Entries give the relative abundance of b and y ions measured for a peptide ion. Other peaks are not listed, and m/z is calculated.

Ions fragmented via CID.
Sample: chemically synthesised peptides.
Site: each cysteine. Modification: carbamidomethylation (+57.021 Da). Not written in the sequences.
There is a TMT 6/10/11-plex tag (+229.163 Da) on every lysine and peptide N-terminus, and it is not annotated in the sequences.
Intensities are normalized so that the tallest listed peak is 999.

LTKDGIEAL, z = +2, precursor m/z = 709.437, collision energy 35
458.797 ... 999 "b4(2+)"
608.371 ... 959 "b7(2+)"
643.890 ... 539 "b8(2+)"
543.850 ... 250 "b6(2+)"
487.790 ... 130 "y7(2+)"
1075.620 ... 80 "y8"
343.254 ... 40 "b1"
916.587 ... 30 "b4"
974.572 ... 30 "y7"
444.302 ... 20 "b2"
1086.692 ... 20 "b6"
973.608 ... 10 "b5"

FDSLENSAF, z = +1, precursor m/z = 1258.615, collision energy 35
1093.536 ... 999 "b8"
1022.499 ... 879 "b7"
821.424 ... 819 "b5"
935.467 ... 689 "b6"
492.266 ... 579 "b2"
692.382 ... 350 "b4"
579.298 ... 240 "b3"
377.239 ... 40 "b1"

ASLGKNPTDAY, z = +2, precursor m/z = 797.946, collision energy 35
671.890 ... 999 "b9(2+)"
707.409 ... 120 "b10(2+)"
515.326 ... 110 "b6(2+)"
614.377 ... 50 "b8(2+)"
1029.646 ... 50 "b6"
501.323 ... 40 "b3"
1094.568 ... 40 "y8"
388.239 ... 30 "b2"
458.305 ... 30 "b5(2+)"
1294.684 ... 30 "y10"
301.207 ... 20 "b1"
566.246 ... 20 "y5"
915.603 ... 20 "b5"
563.853 ... 10 "b7(2+)"
1207.652 ... 10 "y9"